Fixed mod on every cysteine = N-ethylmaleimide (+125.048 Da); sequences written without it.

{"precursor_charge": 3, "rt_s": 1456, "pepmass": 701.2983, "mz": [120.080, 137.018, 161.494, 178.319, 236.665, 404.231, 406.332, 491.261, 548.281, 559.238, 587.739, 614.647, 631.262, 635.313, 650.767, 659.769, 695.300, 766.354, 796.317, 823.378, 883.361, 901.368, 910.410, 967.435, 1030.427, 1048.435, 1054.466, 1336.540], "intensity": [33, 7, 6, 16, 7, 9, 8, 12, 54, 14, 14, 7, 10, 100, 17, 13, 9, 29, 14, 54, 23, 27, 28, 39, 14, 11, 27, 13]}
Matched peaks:
404.231 y4
491.261 y5
548.281 y6
635.313 y7
766.354 y8
823.378 y9
910.410 y10
967.435 y11
1054.466 y12
901.368 b10
1048.435 b11
1336.540 b15
796.317 b9-18
883.361 b10-18
1030.427 b11-18
559.238 b12-18^2+
587.739 b13-18^2+
631.262 b14-18^2+
659.769 b15-18^2+
695.300 prec-18^3+
120.080 imm. F
Proposed peptide: EGTSHSGSASFSGSGMSGSASAR
Match probability: 90%
Calculated monoisotopic mass: 2100.8767 Da; Explained intensity: 89%; Backbone bonds with an ion: 10 of 22; Observed mass: 2100.873 Da; Order not shown by the fragments: E1-S10, A20-R23

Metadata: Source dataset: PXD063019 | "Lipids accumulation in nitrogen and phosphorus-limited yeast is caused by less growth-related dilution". Organisms in this study: Yarrowia lipolytica and Rhodotorula toruloides. Conditions of this sample: strain: IFO0880; material: cells; method: label-free data-dependent acquisition, Orbitrap Fusion Lumos. The peptides result from digestion with trypsin. Ions fragmented via HCD.